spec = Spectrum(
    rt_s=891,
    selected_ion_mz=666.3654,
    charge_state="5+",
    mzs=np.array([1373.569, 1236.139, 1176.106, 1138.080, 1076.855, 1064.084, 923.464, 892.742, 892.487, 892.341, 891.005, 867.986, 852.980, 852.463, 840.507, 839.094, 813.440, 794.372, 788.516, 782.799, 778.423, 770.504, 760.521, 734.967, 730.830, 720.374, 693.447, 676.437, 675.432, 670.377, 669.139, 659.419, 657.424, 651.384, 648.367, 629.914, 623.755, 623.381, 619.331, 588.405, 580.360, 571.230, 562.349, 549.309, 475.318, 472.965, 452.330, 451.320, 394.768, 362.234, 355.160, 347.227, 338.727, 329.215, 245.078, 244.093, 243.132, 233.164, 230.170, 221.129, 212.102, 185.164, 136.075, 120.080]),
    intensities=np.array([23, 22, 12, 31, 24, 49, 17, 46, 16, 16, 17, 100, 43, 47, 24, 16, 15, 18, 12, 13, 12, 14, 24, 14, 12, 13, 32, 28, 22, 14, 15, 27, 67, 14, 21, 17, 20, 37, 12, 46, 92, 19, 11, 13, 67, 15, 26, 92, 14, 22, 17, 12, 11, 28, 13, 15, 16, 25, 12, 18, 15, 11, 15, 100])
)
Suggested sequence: [TMTpro]-GIISILDEEC[Carbamidomethyl]LRPGEATDLTFLEK[TMTpro]
Confidence: 0.90
Also possible: -
Formula: C135[13C]14H245N31[15N]4O47S; Calculated monoisotopic mass: 3326.7929 Da; Precursor mass error: -0.7 ppm; Cleavages seen: 11 of 23; Organism: Homo sapiens; Neutral mass: 3326.791 Da; Stretches of unproven order: L6-L11, P13-T20
Peak identities:
- 451.320: y1
- 580.360: y2
- 693.447: y3
- 347.227: y3(2+)
- 840.507: y4
- 891.005: y13(2+)
- 362.234: b1
- 475.318: b2
- 588.405: b3
- 675.432: b4
- 788.516: b5
- 852.463: b12(2+)
- 562.349: y2-H2O
- 657.424: b4-H2O
- 770.504: b5-H2O
- 892.487: b13-NH3(2+)
- 1236.139: b20-NH3(2+)
- 760.521: a5
- 243.132: internal-LE
- 245.078: internal-DE
- 355.160: internal-PGEA
- 571.230: internal-PGEATD
- 120.080: imm. F

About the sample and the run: Sample species: Homo sapiens. The sample: run type: fraction series; material: spinal cord tissue; extract: high-pH reversed-phase peptide fraction; fraction: 87. Proteins were subjected to digestion with trypsin. The peptide ions were fragmented by HCD; the mass spectrometer was Orbitrap Astral.